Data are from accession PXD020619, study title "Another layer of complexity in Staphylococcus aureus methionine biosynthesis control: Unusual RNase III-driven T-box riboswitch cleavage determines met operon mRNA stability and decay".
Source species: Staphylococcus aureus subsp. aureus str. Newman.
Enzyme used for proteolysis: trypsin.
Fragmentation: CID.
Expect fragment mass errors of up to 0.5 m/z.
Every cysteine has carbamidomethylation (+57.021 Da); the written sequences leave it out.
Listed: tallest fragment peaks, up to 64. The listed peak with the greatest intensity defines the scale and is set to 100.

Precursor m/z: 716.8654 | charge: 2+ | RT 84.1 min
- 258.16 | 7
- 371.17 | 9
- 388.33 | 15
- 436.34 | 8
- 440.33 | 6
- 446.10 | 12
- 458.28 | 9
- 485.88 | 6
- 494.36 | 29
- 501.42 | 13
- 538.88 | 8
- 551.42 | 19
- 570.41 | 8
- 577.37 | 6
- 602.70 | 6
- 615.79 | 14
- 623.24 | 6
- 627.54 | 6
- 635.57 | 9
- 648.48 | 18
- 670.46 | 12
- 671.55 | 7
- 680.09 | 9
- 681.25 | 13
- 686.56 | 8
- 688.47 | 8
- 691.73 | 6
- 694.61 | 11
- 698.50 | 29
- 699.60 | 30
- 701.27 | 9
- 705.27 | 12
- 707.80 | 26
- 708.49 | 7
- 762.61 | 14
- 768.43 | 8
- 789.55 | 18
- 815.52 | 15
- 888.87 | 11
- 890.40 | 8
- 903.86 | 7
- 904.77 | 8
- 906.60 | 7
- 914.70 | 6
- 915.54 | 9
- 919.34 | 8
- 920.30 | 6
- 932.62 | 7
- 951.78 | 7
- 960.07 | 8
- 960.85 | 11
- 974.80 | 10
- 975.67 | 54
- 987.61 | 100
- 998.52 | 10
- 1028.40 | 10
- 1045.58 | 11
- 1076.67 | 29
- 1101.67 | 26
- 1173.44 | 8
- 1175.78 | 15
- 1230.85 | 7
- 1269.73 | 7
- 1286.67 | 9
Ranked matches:
1) AMENPQNFIQLK | secure
Modifications: none | Calculated mass: 1431.7180 Da | Intensity explained: 38% | Backbone bonds with an ion: 8 of 11 | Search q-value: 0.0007 | Protein: DNA topoisomerase 3 (topB, Q99S17) | Organism: Staphylococcus aureus | Measured neutral mass: 1431.716 Da | Order not shown by the fragments: A1-M2, P5-Q6, Q10-L11
Identified fragments:
mz,ion
388.33,y3
501.42,y4
648.48,y5
762.61,y6
987.61,y8
494.36,y8++
1101.67,y9
551.42,y9++
1230.85,y10
932.62,b8
1045.58,b9
1286.67,b11
768.43,b7-NH3
1269.73,b11-NH3
446.10,b4 or y7++
707.80,precursor-H2O++